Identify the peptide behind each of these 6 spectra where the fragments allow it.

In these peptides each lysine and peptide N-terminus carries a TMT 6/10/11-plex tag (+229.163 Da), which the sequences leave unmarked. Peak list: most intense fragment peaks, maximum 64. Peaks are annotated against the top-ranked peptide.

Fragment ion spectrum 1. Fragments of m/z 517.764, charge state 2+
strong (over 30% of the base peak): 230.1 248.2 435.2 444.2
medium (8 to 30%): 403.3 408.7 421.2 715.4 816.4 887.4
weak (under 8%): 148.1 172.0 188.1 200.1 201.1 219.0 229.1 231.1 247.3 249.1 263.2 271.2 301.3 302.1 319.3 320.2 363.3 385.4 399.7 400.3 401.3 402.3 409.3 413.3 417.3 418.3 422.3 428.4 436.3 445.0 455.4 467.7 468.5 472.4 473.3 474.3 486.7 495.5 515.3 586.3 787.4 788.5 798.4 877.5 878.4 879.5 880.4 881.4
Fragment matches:
m/z 887.4: b7
m/z 816.4: b6
m/z 715.4: b5
m/z 219.0: y2
m/z 320.2: y3
m/z 798.4: b6-H2O
m/z 400.3: b2
Proposed peptide: AVDAETAE [probable]
Molecular formula: C40[13C]4H72N9[15N]O18 | Theoretical neutral mass: 1033.5131 Da | Explained intensity: 17% | Protein's organism: Streptococcus sp.

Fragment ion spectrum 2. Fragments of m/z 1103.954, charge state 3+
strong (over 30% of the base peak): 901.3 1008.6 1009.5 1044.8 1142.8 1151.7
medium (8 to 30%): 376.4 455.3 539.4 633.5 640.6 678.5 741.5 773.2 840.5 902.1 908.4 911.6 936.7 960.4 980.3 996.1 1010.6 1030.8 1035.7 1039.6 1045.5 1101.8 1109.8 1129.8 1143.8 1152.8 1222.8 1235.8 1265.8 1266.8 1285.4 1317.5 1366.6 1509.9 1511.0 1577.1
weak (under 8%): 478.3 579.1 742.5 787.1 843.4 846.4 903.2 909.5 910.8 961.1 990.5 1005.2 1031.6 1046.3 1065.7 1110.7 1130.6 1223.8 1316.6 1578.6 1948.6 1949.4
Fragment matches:
m/z 1008.6: y7
m/z 1151.7: b17++
m/z 901.3: b12++
m/z 1009.5: y7 M+1
m/z 1044.8: b15++
m/z 1142.8: b17-H2O++
m/z 633.5: b7++
m/z 1509.9: y12
m/z 741.5: y4
m/z 1035.7: b15-H2O++
m/z 980.3: b14++
m/z 1511.0: y12 M+1
m/z 908.4: b6
m/z 1222.8: y9
m/z 1265.8: b7
m/z 1109.8: y8
m/z 1366.6: y21++
m/z 840.5: y5
m/z 1285.4: b20++
m/z 640.6: y3
m/z 911.6: y6
m/z 936.7: b13++
m/z 1266.8: b7 M+1
m/z 1235.8: b19++
m/z 376.4: y1
m/z 539.4: y2
m/z 678.5: b4
m/z 1316.6: y20++
m/z 1223.8: y9 M+1
m/z 742.5: y4 M+1
m/z 478.3: b2
m/z 990.5: y7-H2O
m/z 843.4: b11++
m/z 1110.7: y8 M+1
m/z 909.5: b6 M+1
m/z 787.1: b10++
Proposed peptide: TFTVTEKPE(-h2o)VIDASELTPAVTTYK [favoured]; else TFTVTEKPEVID(-h2o)ASELTPAVTTYK [outside chance]
Same sequence; the site is what is uncertain.
Protein's organism: Streptococcus sp.

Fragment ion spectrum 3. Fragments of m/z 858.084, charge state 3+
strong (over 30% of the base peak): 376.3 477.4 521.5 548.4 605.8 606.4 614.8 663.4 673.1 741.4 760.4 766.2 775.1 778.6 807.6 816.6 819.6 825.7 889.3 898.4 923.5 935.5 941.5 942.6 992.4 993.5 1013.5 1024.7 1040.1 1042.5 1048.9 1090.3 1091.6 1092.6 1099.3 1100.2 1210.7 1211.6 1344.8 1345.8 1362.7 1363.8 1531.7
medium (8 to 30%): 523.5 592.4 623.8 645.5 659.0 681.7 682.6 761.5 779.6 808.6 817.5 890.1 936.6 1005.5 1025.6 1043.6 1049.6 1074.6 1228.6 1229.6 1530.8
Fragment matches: none
Proposed peptide: unknown

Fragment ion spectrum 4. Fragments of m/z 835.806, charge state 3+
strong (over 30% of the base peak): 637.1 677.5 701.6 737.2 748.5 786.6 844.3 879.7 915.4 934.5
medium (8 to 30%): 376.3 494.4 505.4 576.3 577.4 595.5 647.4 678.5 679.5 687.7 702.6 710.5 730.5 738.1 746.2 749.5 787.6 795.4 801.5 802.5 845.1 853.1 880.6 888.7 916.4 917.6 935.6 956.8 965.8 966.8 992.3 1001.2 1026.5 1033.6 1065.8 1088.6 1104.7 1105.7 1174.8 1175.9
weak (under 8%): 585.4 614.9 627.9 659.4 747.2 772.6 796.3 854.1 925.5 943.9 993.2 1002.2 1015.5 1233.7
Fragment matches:
m/z 701.6: b9++
m/z 737.2: b10++
m/z 915.4: b14++
m/z 844.3: b12++
m/z 637.1: b8++
m/z 786.6: b11++
m/z 879.7: b13++
m/z 677.5: y4
m/z 748.5: y5
m/z 934.5: y7
m/z 992.3: b16-H2O++
m/z 505.4: y2
m/z 965.8: b15++
m/z 576.3: y3
m/z 1065.8: b17++
m/z 376.3: y1
m/z 935.6: y7 M+1
m/z 1104.7: y9
m/z 853.1: y15++
m/z 801.5: b3 or y6-H2O
m/z 956.8: b15-H2O++
m/z 1033.6: y8
m/z 1001.2: b16++
m/z 494.4: b5++
m/z 678.5: y4 M+1
m/z 595.5: b7++
m/z 1105.7: y9 M+1
m/z 730.5: y5-H2O
m/z 749.5: y5 M+1
m/z 577.4: y3 M+1
m/z 1088.6: y17++ or b6
m/z 1233.7: y10
m/z 1015.5: y8-H2O
Proposed peptide: TLKGETTT(-h2o)EAVDAATAEK [uncertain]; else TLKGETT(-h2o)TEAVDAATAEK [outside chance]; else TLKGETTTE(-h2o)AVDAATAEK [outside chance]; else TLKGET(-h2o)TTEAVDAATAEK [outside chance]
Same sequence; the site is what is uncertain.
Protein's organism: Streptococcus sp.

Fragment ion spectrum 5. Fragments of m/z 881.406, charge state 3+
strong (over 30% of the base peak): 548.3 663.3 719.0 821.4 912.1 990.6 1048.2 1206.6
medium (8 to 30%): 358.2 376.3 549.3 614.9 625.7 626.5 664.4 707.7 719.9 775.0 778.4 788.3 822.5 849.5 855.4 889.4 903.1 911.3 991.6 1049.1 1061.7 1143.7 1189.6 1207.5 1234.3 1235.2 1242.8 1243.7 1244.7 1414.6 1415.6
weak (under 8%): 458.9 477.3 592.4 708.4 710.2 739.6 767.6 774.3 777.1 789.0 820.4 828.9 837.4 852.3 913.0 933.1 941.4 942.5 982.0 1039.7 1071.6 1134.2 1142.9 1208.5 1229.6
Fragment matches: none
Proposed peptide: no confident match

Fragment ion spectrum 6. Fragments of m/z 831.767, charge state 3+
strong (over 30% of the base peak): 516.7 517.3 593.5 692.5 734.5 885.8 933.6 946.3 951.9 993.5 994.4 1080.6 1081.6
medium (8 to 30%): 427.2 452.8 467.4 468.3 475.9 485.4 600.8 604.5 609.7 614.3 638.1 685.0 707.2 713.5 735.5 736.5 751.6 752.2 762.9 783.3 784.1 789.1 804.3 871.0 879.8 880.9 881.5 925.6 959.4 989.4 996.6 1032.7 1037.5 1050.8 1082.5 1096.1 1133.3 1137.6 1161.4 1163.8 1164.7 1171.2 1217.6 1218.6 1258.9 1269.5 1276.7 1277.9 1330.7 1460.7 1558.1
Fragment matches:
m/z 1080.6: y10
m/z 993.5: y9
m/z 933.6: b7-H2O
m/z 1081.6: y10 M+1
m/z 593.5: b3
m/z 734.5: y6
m/z 692.5: b4
m/z 946.3: b16++
m/z 609.7: y11++
m/z 1032.7: y19++ or b8-H2O
m/z 1163.8: b9
m/z 880.9: b15++
m/z 1330.7: y12
m/z 1050.8: b8
m/z 1217.6: y11
m/z 1558.1: b13
Proposed peptide: SLYVSATVILHSGSDMVQ(deam)AER [probable]
Molecular formula: C105[13C]4H178N27[15N]O36S | Theoretical neutral mass: 2492.2784 Da | Explained intensity: 35% | Protein's organism: Homo sapiens

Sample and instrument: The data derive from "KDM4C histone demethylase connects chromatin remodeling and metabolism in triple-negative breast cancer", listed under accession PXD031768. Sample source (organism): Homo sapiens. Recorded for this sample: extract: KDM4C chromatin immunoprecipitation (RIME). Peptides were generated by digestion with trypsin. Fragmentation by CID; spectra measured on LTQ Orbitrap Velos. The fragment scans are low resolution (about ±0.5 m/z).